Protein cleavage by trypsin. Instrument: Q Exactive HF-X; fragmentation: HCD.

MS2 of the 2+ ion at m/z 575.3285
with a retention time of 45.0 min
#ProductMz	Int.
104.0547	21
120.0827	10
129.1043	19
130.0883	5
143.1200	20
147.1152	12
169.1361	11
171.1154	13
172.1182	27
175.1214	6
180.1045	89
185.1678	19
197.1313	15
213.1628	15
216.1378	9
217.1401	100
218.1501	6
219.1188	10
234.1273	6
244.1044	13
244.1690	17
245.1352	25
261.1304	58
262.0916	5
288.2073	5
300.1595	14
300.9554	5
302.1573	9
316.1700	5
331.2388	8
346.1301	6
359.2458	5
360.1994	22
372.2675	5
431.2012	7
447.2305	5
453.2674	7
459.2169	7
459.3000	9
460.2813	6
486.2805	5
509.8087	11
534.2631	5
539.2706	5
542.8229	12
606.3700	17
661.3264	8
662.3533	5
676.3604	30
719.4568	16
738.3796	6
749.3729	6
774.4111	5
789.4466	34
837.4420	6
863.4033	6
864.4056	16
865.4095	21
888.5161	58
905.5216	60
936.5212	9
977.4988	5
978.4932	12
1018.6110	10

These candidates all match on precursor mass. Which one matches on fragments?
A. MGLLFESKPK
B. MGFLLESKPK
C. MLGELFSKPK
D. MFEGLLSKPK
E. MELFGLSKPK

MLGELFSKPK, candidate C.

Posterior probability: 0.99
Fragment annotation: a2 = 217.14, y8 = 905.52, b2 = 245.14, Imm-M = 104.05, y1-H2O = 129.10, y5 = 606.37, y2 = 244.17, y6 = 719.46, internal-LGE = 300.16, y1 = 147.12, y9++ = 509.81, y9 = 1018.61, Imm-F = 120.08, b3 = 302.16, y4 = 459.30, y8++ = 453.27, b4 = 431.20, internal-GELF = 447.23, y1-NH3 = 130.09, y3 = 372.27